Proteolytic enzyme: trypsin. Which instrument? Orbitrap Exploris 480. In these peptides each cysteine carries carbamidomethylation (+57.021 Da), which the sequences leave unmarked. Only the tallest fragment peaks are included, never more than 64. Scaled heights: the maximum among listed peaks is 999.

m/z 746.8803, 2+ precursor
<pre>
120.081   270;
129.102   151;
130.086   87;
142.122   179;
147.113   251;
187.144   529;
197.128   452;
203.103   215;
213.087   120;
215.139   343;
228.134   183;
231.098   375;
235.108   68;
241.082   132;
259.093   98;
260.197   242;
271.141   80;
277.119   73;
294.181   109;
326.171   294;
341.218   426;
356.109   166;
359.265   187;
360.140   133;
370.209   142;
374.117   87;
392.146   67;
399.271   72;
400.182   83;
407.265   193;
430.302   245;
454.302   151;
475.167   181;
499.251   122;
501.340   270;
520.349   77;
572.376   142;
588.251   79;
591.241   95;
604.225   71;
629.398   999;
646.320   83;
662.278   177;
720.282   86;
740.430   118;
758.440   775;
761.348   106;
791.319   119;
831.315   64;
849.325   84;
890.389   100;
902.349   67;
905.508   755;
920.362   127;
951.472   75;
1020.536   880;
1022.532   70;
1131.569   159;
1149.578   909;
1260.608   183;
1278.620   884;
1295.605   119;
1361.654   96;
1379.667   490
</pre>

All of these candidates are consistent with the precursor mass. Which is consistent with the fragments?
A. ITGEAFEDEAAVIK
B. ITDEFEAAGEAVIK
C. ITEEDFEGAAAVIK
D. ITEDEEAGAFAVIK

Candidate C: ITEEDFEGAAAVIK. Matched b and y ions: 8 for A, 8 for B, 15 for C and 10 for D.

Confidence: 99%
Explained peaks: y7 629.398, y11 1149.578, y12 1278.620, y10 1020.536, y8 758.440, y9 905.508, a2 187.144, y13 1379.667, b2-H2O 197.128, int(TE) 231.098, b2 215.139, b3-H2O 326.171, y5 501.340, imm F 120.081, y1 147.113, y4 430.302, y2 260.197, int(TE-CO) 203.103, y3 359.265, y12-H2O 1260.608, int(TEED) 475.167, int(EED-H2O) 356.109, y11-H2O 1131.569, y1-H2O 129.102, y6 572.376, int(TEE) 360.140, int(EE-H2O) 241.082, int(TE-H2O) 213.087, y8-H2O 740.430, int(EE) 259.093, y13-H2O 1361.654, y1-NH3 130.086, int(EED) 374.117, int(GAAA) 271.141, b5 588.251, int(FE) 277.119, int(EDF) 392.146